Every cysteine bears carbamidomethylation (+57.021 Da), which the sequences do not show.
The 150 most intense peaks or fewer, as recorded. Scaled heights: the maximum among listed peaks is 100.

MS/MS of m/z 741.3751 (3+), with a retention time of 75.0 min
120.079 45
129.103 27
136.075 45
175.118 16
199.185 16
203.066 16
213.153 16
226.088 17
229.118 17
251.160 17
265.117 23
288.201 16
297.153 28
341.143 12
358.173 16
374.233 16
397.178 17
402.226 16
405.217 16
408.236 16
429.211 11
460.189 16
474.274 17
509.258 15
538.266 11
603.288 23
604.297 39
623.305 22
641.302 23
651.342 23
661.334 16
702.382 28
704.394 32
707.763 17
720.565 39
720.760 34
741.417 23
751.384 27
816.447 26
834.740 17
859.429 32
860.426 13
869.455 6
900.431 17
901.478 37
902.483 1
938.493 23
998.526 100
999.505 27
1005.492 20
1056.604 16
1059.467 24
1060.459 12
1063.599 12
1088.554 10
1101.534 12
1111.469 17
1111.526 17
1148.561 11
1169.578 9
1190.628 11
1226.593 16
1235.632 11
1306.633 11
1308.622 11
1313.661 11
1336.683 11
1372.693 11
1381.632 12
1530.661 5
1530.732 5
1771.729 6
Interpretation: TYFTQQVGADLPAQVEGELR [90%]
Monoisotopic mass: 2221.1015 Da
Cleavages seen: 9 of 19
Residues the ladder does not order: T1-Y2, F3-Q5, Q6-D10, A13-Q14, V15-E16, G17-E18
Assigned peaks:
* 175.12 = y1
* 288.20 = y2
* 474.27 = y4
* 702.38 = y6
* 901.48 = y8
* 998.53 = y9
* 265.12 = b2
* 641.30 = b5
* 1111.53 = b10
* 1336.68 = y13-18
* 358.17 = int. TQQ
* 120.08 = Imm-F
* 136.08 = Imm-Y
* 902.48 = y8 M+1

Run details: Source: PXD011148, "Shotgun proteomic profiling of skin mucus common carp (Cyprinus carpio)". The sample under study is from Cyprinus carpio. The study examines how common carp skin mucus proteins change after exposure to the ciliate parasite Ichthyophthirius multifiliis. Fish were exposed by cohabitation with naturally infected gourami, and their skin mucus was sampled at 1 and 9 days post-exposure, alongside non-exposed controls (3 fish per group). Recorded for this sample: material: skin mucus; treatment: Ichthyophthirius multifiliis exposure by cohabitation; time: 9 days post-exposure; group: exposed 9 days. The digestion used trypsin. Acquisition was done on TripleTOF 5600.